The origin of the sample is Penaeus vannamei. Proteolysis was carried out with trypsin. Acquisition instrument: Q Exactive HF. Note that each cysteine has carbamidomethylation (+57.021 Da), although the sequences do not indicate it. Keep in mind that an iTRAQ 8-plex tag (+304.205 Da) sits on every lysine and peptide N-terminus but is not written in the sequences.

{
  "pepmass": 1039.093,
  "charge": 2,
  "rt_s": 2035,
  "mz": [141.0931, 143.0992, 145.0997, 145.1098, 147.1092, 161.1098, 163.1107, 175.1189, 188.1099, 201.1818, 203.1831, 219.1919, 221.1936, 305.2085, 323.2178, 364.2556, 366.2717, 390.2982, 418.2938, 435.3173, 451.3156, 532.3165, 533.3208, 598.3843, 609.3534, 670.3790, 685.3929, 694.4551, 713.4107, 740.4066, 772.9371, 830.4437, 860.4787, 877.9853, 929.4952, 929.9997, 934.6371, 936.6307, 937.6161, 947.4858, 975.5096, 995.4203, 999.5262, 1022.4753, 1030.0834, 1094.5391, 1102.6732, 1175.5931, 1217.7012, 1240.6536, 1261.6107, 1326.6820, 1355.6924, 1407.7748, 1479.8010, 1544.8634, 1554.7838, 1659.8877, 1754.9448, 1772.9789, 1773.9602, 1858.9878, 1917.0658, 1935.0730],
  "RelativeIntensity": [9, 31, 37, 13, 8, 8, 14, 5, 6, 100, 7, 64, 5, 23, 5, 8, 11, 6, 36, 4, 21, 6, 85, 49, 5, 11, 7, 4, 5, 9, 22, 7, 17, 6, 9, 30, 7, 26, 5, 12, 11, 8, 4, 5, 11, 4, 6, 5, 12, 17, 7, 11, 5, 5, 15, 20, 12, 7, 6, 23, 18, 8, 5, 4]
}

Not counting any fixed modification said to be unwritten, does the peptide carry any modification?
Yes. The peptide carries the following: deamidation on N2.

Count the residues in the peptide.
It has 9 residues.

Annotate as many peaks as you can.
y1	451.3156
y2	598.3843
y3	713.4107
y4	860.4787
y5	975.5096
y7	1544.8634
y7++	772.9371
y8	1659.8877
y8++	830.4437
b1	418.2938
b2	533.3208
b3	670.3790
b4	1102.6732
b5	1217.7012
b5++	609.3534
b7	1479.8010
b7++	740.4066
a1	390.2982
p-H2O++	1030.0834
N(deam)HK internal	685.3929
cleaved tag	305.2085

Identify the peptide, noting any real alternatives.
1. LN(deam)HKDFDFK, 0.99

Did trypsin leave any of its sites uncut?
1: after K4.

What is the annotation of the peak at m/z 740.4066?
The signal at m/z 740.4066 is annotated b7++: the first 7 residues (LNHKDFD), charge 2+.

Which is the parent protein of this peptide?
Hemocyanin (C7M84_016210, A0A3R7Q123), residues 477 to 485 (shared; other genes: 2).

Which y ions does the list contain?
y1, y2, y3, y4, y5, y7 and y8.